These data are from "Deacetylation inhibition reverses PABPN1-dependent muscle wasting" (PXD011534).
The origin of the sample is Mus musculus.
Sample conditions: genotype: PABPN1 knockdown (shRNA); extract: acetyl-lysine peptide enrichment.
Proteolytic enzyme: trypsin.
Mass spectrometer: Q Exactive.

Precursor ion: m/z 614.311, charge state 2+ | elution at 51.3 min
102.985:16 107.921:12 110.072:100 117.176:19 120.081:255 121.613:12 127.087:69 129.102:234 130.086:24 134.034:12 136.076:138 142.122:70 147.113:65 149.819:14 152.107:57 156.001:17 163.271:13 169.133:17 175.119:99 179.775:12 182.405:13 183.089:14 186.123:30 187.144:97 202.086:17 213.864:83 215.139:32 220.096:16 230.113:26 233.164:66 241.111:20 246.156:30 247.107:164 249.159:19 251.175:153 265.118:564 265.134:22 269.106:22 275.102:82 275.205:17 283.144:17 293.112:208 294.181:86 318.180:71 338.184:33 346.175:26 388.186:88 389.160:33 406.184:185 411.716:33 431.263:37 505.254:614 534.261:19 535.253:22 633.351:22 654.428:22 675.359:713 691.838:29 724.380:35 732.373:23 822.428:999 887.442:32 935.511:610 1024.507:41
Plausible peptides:
* EYLFK(ac)VC(cam)AR (almost certain)
Modifications: acetylation on K5 and carbamidomethylation on C7; Elemental formula: C56H86N14O15S; Monoisotopic mass: 1226.6118 Da; Intensity explained: 56%; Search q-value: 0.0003; Protein's organism: Mus musculus; Precursor neutral mass: 1226.607 Da; Order taken from the database: E1-Y2, L3-F4
Ion assignments: 120.081: immonium F, 136.076: immonium Y, 175.119: y1, 246.156: y2, 265.118: a2, 275.102: b2-H2O, 293.112: b2, 318.180: internal FK(ac), 338.184: y5²⁺, 388.186: b3-H2O, 389.160: y3-NH3, 406.184: y3, 431.263: internal LFK(ac), 505.254: y4, 535.253: b4-H2O, 675.359: y5, 935.511: y7